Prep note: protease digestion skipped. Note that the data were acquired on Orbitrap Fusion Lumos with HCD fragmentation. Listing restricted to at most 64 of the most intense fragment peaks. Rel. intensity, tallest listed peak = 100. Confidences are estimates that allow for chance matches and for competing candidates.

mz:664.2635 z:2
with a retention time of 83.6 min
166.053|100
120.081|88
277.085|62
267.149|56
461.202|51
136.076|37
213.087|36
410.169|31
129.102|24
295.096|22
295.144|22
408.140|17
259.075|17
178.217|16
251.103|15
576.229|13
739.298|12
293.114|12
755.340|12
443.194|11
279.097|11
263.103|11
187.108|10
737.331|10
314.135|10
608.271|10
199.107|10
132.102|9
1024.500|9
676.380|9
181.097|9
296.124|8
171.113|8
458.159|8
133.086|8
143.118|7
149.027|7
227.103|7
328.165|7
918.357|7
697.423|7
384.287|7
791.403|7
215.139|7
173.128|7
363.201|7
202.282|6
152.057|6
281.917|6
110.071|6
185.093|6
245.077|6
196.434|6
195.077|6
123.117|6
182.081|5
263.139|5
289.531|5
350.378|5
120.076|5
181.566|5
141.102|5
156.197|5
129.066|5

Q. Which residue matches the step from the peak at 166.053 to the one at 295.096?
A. Gap: 129.043 | Match: glutamate (E) | Residue mass: 129.043

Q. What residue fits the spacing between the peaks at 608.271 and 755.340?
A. A difference of 147.069 is observed; it matches phenylalanine (F), residue mass 147.068.

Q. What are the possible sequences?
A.
1) FFDPTFDYEM(ox)	confident

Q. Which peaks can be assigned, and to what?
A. 120.08 -> imm. F, 136.08 -> imm. Y, 166.05 -> y1+, 171.11 -> int(PT-CO), 181.10 -> int(PT-H2O), 185.09 -> int(DP-CO), 199.11 -> int(PT), 213.09 -> int(DP), 251.10 -> int(DY-CO), 263.10 -> int(FD), 267.15 -> a2+, 277.09 -> y2-H2O+, 279.10 -> int(DY), 293.11 -> int(YE), 295.10 -> y2+, 295.14 -> b2+, 296.12 -> int(DPT-H2O), 314.14 -> int(DPT), 408.14 -> int(DYE), 410.17 -> b3+, 458.16 -> y3+, 461.20 -> int(FDPT), 608.27 -> b5+, 737.33 -> b6-H2O+, 755.34 -> b6+, 918.36 -> y7+

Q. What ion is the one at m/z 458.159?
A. The signal at m/z 458.159 corresponds to y3+, namely the last 3 residues (YEM), charge 1+.